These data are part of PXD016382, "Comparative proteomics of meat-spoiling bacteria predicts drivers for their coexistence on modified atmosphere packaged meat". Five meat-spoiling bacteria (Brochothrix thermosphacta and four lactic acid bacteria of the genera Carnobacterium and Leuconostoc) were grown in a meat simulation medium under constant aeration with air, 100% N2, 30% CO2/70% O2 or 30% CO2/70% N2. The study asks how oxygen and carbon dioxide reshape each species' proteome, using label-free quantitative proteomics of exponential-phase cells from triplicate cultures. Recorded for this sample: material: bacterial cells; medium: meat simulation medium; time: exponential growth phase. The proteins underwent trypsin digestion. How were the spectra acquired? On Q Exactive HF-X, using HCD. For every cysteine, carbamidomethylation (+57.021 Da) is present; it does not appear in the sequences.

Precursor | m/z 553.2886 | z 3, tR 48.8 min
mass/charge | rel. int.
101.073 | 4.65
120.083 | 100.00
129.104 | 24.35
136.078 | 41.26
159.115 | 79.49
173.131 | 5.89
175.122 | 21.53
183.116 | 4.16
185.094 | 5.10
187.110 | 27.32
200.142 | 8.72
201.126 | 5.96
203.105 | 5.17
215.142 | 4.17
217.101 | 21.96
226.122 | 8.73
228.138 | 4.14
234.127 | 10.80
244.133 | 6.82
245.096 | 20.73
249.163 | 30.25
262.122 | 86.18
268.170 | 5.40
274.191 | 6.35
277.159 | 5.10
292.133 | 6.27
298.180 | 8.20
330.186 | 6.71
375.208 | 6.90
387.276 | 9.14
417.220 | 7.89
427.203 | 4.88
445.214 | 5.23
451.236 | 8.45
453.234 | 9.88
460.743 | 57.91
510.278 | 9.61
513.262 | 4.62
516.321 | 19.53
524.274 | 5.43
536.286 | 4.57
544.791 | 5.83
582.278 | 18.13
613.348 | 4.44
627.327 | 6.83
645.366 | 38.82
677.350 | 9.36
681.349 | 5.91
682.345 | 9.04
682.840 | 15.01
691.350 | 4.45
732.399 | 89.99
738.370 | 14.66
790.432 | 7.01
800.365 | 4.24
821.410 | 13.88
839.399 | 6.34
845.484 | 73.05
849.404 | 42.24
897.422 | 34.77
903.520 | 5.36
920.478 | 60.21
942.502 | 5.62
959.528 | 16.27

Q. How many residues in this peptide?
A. Length: 13 residues.

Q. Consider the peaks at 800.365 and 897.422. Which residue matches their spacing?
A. Gap: 97.057 | Match: proline (P) | Residue mass: 97.053

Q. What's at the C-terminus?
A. The residue is arginine (R).

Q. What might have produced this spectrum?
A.
  LYQLDKPSFDFER	99%

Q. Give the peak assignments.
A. 175.122 is y1; 451.236 is y3; 226.122 is y3++; 800.365 is y6; 897.422 is y7; 513.262 is y8++; 691.350 is y11++; 277.159 is b2; 682.345 is y11-H2O++; 682.840 is y11-NH3++; 249.163 is a2; 101.073 is immonium Q; 120.083 is immonium F; 136.078 is immonium Y

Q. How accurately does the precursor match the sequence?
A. Theoretical m/z = 553.2789, thus error = +17.6 ppm.

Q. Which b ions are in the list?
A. b2.